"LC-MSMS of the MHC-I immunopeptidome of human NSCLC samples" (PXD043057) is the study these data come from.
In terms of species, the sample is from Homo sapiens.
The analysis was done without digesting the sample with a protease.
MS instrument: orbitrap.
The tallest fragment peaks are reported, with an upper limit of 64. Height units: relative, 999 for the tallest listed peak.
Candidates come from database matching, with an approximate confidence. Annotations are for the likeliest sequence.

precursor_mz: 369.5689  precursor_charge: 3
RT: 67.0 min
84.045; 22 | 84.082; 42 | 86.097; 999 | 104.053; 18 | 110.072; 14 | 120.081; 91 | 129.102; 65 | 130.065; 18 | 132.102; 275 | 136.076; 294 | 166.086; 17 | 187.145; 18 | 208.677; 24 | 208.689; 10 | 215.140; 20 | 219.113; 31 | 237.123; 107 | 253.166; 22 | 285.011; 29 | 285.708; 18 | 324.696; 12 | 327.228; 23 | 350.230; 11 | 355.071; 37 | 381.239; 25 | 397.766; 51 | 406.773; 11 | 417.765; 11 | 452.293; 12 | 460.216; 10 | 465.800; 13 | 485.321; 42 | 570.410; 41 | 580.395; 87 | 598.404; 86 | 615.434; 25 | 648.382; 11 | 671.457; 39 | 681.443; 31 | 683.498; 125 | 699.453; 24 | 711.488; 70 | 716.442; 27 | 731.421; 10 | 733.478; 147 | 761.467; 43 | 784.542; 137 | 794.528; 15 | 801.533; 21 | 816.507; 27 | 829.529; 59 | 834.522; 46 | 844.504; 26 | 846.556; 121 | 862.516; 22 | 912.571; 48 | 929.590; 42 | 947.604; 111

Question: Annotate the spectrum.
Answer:
84.082: immonium K-NH3
86.097: immonium L/I
132.102: y1+
136.076: immonium Y
187.145: IT-CO internal
215.140: IT internal
253.166: b2-NH3+
397.766: b7-H2O++
406.773: b7++
485.321: b4+
570.410: a5+
580.395: b5-H2O+
598.404: b5+
683.498: a6+
711.488: b6+
794.528: b7-H2O+

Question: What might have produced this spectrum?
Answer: IRSKIITYI
Probability: 0.99

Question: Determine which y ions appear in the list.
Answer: y1.

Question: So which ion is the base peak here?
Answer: m/z 86.097 represents immonium L/I, namely the immonium ion of leucine or isoleucine.

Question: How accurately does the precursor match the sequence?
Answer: -1.0 ppm, based on a calculated m/z of 369.5693.

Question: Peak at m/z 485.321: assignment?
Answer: The peak at m/z 485.321 is assigned to b4+, which represents the first 4 residues (IRSK), charge 1+.